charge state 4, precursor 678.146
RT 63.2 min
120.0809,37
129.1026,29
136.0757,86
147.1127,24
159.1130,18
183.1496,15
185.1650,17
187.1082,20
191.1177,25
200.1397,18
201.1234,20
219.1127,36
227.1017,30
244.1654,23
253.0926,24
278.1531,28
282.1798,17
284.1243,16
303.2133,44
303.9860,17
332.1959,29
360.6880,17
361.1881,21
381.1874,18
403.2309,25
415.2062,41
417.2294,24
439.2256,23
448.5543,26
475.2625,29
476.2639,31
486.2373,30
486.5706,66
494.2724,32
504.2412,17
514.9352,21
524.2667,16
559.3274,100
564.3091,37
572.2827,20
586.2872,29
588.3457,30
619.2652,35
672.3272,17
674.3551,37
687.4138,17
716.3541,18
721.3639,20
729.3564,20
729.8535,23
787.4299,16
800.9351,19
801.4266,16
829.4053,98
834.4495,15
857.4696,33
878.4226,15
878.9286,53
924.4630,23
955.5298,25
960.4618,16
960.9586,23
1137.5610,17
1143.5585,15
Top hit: NELHNLLDKPQLQGIPVLVLGN[Deamidated]KR
P(correct): 85%
Competing matches: none
Modified residues: deamidation on N22
Molecular formula: C121H205N35O35
Calculated mass: 2708.5337 Da
Share of listed intensity explained: 14%
Bonds covered: 9 of 23
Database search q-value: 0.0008
Observed mass: 2708.555 Da
Fragment annotation:
120.0809,37 <unknown>
129.1026,29 <unknown>
136.0757,86 <unknown>
147.1127,24 <unknown>
159.1130,18 <unknown>
183.1496,15 <unknown>
185.1650,17 <unknown>
187.1082,20 <unknown>
191.1177,25 <unknown>
200.1397,18 <unknown>
201.1234,20 <unknown>
219.1127,36 <unknown>
227.1017,30 <unknown>
244.1654,23 <unknown>
253.0926,24 <unknown>
278.1531,28 <unknown>
282.1798,17 <unknown>
284.1243,16 <unknown>
303.2133,44 <y2>
303.9860,17 <unknown>
332.1959,29 <unknown>
360.6880,17 <unknown>
361.1881,21 <b6 2+>
381.1874,18 <unknown>
403.2309,25 <unknown>
415.2062,41 <unknown>
417.2294,24 <unknown>
439.2256,23 <unknown>
448.5543,26 <unknown>
475.2625,29 <y4>
476.2639,31 <unknown>
486.2373,30 <unknown>
486.5706,66 <unknown>
494.2724,32 <unknown>
504.2412,17 <unknown>
514.9352,21 <unknown>
524.2667,16 <unknown>
559.3274,100 <unknown>
564.3091,37 <unknown>
572.2827,20 <unknown>
586.2872,29 <unknown>
588.3457,30 <y5>
619.2652,35 <unknown>
672.3272,17 <unknown>
674.3551,37 <unknown>
687.4138,17 <y6>
716.3541,18 <unknown>
721.3639,20 <b6>
729.3564,20 <unknown>
729.8535,23 <unknown>
787.4299,16 <unknown>
800.9351,19 <b14 2+>
801.4266,16 <unknown>
829.4053,98 <unknown>
834.4495,15 <b7>
857.4696,33 <b15 2+>
878.4226,15 <unknown>
878.9286,53 <unknown>
924.4630,23 <unknown>
955.5298,25 <b17 2+>
960.4618,16 <unknown>
960.9586,23 <unknown>
1137.5610,17 <unknown>
1143.5585,15 <unknown>

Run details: The sample is from Homo sapiens. Recorded for this sample: strain: RD cell line; EV-A71 strain H; material: cells; medium: DMEM with 2% FBS; treatment: EV-A71 infection + vehicle (PBS); dose: MOI 0.01; time: 24 h. The digest was prepared with trypsin. Acquisition details: instrument Q Exactive HF, fragmentation HCD.